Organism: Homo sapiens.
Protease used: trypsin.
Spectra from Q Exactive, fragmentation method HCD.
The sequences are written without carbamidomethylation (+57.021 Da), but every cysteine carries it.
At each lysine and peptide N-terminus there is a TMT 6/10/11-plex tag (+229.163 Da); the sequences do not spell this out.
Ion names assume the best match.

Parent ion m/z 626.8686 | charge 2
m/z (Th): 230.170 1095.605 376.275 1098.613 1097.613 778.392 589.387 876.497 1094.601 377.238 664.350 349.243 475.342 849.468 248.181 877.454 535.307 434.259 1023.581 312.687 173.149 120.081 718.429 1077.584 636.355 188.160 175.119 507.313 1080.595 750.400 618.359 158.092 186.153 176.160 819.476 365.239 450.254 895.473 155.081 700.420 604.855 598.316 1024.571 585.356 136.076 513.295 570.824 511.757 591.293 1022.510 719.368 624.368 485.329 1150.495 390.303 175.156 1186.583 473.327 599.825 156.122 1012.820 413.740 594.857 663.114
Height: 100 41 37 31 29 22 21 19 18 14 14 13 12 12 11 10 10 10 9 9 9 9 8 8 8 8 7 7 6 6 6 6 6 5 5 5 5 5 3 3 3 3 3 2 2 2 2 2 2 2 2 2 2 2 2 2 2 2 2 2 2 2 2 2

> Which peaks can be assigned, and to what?
120.081: imm F
230.170: whole tag
349.243: a1
376.275: y1
377.238: b1
434.259: b2
475.342: y2
507.313: a3
535.307: b3
589.387: y3
618.359: prec-NH3(2+)
636.355: a4
664.350: b4
700.420: y4-H2O
718.429: y4
750.400: a5
778.392: b5
819.476: y5
849.468: a6
876.497: y6
877.454: b6

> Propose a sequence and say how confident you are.
FGTENVK
ID confidence: 0.99
Alternative assignments: none in contention

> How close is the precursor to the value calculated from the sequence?
Calculated m/z: 626.8687; error: -0.2 ppm.